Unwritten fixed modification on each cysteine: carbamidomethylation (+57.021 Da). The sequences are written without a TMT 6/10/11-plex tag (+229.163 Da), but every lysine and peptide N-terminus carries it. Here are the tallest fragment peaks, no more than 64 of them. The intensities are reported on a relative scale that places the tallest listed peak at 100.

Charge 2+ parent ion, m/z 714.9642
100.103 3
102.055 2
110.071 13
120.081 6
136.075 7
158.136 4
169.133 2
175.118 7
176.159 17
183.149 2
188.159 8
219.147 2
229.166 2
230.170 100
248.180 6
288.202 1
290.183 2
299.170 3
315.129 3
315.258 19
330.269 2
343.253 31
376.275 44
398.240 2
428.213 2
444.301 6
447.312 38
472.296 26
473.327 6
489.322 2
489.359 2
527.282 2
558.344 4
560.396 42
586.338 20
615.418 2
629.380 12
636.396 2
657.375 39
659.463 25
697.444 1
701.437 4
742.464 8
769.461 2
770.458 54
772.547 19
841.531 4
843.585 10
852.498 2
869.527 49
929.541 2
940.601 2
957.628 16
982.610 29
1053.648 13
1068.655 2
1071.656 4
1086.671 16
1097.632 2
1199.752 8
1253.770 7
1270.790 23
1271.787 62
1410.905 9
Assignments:
  376.275 y(1) +K
  447.312 y(2) +A
  560.396 y(3) +L
  659.463 y(4) +V
  772.547 y(5) +L
  843.585 y(6) +A
  957.628 y(7) +N
  1086.671 y(8) +E
  343.253 b(1) +L
  472.296 b(2) +E
  586.338 b(3) +N
  657.375 b(4) +A
  770.458 b(5) +L
  869.527 b(6) +V
  982.610 b(7) +L
  1053.648 b(8) +A
  940.601 y(7)-NH3
  1068.655 y(8)-H2O
  852.498 b(6)-NH3
  315.258 a(1)
  444.301 a(2)
  558.344 a(3)
  629.380 a(4)
  742.464 a(5)
  841.531 a(6)
  299.170 internal-NAL
  315.129 internal-ENA
  398.240 internal-NALV
  428.213 internal-ENAL
  102.055 imm E
  230.170 cleaved tag
Peptide matches:
- LENALVLAK	99%
Modifications: only the fixed ones | Chemical formula: C60[13C]8H119N13[15N]2O17 | Calculated mass: 1427.9117 Da | Explained intensity: 74% | Bond coverage: 8 of 8 | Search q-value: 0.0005 | Protein: Microtubule-actin cross-linking factor 1 (NEMVEDRAFT_v1g189121, A7SF35) | Precursor neutral mass: 1427.914 Da | Order not shown by the fragments: none

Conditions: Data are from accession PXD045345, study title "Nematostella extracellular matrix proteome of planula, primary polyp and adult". The sample analysed here came from Nematostella vectensis. Experimental condition: material: decellularized mesoglea (extracellular matrix). Peptides were generated by digestion with trypsin. Recorded on Q Exactive.